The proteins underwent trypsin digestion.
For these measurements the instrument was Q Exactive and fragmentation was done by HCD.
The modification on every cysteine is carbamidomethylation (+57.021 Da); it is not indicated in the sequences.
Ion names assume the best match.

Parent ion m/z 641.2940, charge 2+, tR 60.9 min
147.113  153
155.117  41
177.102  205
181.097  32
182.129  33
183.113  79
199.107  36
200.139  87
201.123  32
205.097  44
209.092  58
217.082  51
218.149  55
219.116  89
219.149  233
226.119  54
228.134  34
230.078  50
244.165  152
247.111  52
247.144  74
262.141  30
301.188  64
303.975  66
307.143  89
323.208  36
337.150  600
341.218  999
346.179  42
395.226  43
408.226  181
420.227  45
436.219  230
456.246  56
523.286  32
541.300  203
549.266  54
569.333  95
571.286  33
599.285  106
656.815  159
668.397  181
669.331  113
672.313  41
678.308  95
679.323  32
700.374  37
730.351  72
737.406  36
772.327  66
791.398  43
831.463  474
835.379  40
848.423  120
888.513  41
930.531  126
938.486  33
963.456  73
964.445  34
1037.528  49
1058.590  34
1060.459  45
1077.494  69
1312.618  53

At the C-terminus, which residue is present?
Lysine, i.e. K.

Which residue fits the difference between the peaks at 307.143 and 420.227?
Peak-to-peak difference 113.084; matches leucine or isoleucine (L/I), residue mass 113.084.

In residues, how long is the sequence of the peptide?
It contains 11 residues.

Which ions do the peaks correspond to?
y1 at 147.113 | y2 at 307.143 | y3 at 420.227 | y4 at 549.266 | y5 at 678.308 | y6 at 791.398 | y7 at 848.423 | y8 at 963.456 | y9 at 1077.494 | b2 at 205.097 | y9-NH3 at 1060.459 | a2 at 177.102

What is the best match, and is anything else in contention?
GFNDGLEELCK - firm

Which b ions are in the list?
b2.

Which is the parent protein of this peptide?
Exocyst complex component 7 (EXOC7, A0A3Q1MNT5), residues 672 to 682.